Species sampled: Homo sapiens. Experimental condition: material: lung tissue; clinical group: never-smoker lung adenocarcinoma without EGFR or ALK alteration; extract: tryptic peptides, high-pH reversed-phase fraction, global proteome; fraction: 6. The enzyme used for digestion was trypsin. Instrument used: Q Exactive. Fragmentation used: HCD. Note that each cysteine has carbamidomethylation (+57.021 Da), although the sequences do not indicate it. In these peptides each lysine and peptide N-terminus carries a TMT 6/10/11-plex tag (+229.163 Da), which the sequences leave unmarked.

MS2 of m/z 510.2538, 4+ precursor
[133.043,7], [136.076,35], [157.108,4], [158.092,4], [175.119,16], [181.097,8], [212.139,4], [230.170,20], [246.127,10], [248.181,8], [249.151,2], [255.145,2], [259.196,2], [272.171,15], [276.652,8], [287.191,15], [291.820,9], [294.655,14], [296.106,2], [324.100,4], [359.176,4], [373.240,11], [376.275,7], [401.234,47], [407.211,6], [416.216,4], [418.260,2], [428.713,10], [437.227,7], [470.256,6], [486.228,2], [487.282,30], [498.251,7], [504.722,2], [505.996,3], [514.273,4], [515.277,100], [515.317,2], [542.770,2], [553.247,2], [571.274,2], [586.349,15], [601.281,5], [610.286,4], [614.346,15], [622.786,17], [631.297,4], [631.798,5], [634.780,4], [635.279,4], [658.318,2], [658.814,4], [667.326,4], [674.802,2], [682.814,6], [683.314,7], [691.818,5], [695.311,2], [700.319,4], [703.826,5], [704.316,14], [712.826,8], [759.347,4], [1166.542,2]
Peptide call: GNNVYCLDRECRPR
How sure: high
Mods: only the fixed ones; Formula: C80[13C]4H137N28[15N]O26S2; Share of listed intensity explained: 78%; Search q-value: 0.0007; Protein's organism: Homo sapiens; Order not shown by the fragments: C6-D8, C11-R12
Annotation:
mz,ion
175.119,y1
272.171,y2
294.655,y4²⁺
359.176,y5²⁺
437.227,y6²⁺
291.820,y6³⁺
631.297,y9²⁺
712.826,y10²⁺
287.191,b1
401.234,b2
515.277,b3
614.346,b4
157.108,y1-H2O
158.092,y1-NH3
255.145,y2-NH3
571.274,y4-NH3
700.319,y5-NH3
428.713,y6-NH3²⁺
486.228,y7-NH3²⁺
542.770,y8-NH3²⁺
622.786,y9-NH3²⁺
703.826,y10-H2O²⁺
704.316,y10-NH3²⁺
498.251,b3-NH3
259.196,a1
373.240,a2
487.282,a3
586.349,a4
505.996,precursor-NH3⁴⁺
296.106,internal-YC-CO
324.100,internal-YC
133.043,Imm-C(cam)
136.076,Imm-Y
230.170,intact tag
631.798,y9²⁺+i